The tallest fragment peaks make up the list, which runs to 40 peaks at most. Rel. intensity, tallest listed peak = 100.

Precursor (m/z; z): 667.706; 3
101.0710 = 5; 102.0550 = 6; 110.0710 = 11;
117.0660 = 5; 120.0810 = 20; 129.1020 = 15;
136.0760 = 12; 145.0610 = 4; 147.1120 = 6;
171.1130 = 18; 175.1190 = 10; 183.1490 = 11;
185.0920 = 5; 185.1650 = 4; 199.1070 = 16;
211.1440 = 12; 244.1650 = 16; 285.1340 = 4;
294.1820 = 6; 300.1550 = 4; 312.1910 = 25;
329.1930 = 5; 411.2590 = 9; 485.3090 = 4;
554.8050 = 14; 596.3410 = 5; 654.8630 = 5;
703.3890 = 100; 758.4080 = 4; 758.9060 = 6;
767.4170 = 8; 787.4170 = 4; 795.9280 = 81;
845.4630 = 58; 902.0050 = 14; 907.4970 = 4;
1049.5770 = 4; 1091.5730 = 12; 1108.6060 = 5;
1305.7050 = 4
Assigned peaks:
- 175.1190: y1
- 329.1930: y3
- 1108.6060: y11
- 554.8050: y11++
- 654.8630: y13++
- 703.3890: y14++
- 767.4170: y15++
- 795.9280: y16++
- 845.4630: y17++
- 902.0050: y18++
- 199.1070: b2
- 312.1910: b3
- 411.2590: b4
- 596.3410: b6
- 1091.5730: y11-NH3
- 758.4080: y15-H2O++
- 758.9060: y15-NH3++
- 787.4170: y16-NH3++
- 294.1820: b3-H2O
- 171.1130: a2
- 183.1490: internal PI-CO
- 185.0920: internal PS
- 211.1440: internal PI
- 101.0710: immonium Q
Sequences that fit: {"TPIVGQPSIPGGPVRLCPGR": 0.90}
Chemical formula: C88H149N27O24S | Calculated monoisotopic mass: 2000.0989 Da | Cleavages seen: 9 of 19 | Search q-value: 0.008 | Organism: Bos taurus | Residues whose order the peaks leave open: T1-P2, S8-I9, P10-C17, P18-G19

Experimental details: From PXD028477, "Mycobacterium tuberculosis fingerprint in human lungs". Species in the dataset: Homo sapiens and Mycobacterium tuberculosis H37Rv. Conditions of this sample: material: exhaled breath condensate; extract: total protein, trypsin digest. Enzyme used for proteolysis: trypsin. The mass spectrometer used for acquisition was Q Exactive HF-X.